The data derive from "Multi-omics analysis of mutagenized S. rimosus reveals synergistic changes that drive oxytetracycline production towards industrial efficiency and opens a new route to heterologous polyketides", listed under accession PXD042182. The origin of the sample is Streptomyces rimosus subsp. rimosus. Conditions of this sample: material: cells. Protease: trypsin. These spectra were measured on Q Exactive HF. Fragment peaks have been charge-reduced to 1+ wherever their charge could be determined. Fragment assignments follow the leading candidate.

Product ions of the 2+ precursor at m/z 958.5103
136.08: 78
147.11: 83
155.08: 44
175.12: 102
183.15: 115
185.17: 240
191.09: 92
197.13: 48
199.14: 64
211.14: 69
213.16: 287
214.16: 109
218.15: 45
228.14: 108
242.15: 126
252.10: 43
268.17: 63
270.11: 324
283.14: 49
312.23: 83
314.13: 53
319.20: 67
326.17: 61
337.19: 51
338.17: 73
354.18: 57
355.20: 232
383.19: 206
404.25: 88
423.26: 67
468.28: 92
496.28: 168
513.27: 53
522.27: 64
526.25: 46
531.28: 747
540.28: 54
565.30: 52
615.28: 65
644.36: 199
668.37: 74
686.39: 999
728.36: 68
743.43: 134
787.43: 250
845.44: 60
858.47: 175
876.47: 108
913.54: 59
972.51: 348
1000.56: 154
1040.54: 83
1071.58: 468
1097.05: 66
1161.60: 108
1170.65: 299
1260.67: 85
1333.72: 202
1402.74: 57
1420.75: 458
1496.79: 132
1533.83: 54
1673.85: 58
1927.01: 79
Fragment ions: y1 = 147.11, y4 = 404.25, y7 = 686.39, y8 = 787.43, y9 = 858.47, y10 = 972.51, y11 = 1071.58, y12 = 1170.65, y13 = 1333.72, y14 = 1420.75, y15 = 1533.83, b3 = 270.11, b4 = 383.19, b5 = 496.28, b8 = 845.44, y14-H2O = 1402.74, b3-H2O = 252.10, b6-H2O = 565.30, b7-H2O = 728.36, b10-H2O = 1040.54, a4 = 355.20, a5 = 468.28, int(GP) = 155.08, int(PL-CO) = 183.15, int(VV) = 199.14, int(PL) = 211.14, int(GPL) = 268.17, int(PGQ) = 283.14, int(PGQA) = 354.18, int(PGQASV) = 540.28, imm Y = 136.08
Rank 1: DGPLLSYVVNATPGQASVK (confident, 99%)
Elemental formula: C85H138N22O28
Theoretical neutral mass: 1915.0051 Da
Precursor error: +0.5 ppm
Protein: Thermophilic serine proteinase (SRIMR7_31970, A0ABY3Z8Z8)
Cleavage: one end was not made by the enzyme
Stretches of unproven order: D1-P3, P13-Q15, A16-V18